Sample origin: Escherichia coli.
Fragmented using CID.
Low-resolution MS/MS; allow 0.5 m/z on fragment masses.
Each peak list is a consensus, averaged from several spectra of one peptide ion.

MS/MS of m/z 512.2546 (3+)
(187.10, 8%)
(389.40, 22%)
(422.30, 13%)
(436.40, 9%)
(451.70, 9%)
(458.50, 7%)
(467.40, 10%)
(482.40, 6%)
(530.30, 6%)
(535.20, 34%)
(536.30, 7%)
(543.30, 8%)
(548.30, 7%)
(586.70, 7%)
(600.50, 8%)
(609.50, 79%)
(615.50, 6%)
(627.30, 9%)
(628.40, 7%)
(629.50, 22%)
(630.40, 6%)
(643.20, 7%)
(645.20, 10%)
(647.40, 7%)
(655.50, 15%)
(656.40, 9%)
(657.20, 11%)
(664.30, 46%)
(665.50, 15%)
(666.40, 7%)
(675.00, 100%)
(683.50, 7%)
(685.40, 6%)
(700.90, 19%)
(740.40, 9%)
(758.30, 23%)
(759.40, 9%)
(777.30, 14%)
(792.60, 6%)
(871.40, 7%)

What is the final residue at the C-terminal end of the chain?
Lysine, i.e. K.

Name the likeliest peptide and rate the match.
GEMPETLLEIM[Oxidation]QK
Estimated confidence: very high
Also possible: none

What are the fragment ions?
187.10 -> b2 | 389.40 -> y6(2+) | 422.30 -> y3 | 436.40 -> b8(2+) | 535.20 -> y4 | 536.30 -> y4+i | 548.30 -> b10-18(2+) | 600.50 -> y10-18(2+) | 609.50 -> y10(2+) | 627.30 -> b6-18 | 645.20 -> b6 | 647.40 -> y5-17 | 664.30 -> y5 | 675.00 -> y11(2+) | 758.30 -> b7 | 759.40 -> b7+i | 777.30 -> y6 | 871.40 -> b8

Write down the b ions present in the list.
b2, b6, b7 and b8.

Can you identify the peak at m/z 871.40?
m/z 871.40 is labelled b8, which refers to the first 8 residues (GEMPETLL), charge 1+.

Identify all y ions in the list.
y3, y4, y5, y6, y10 and y11.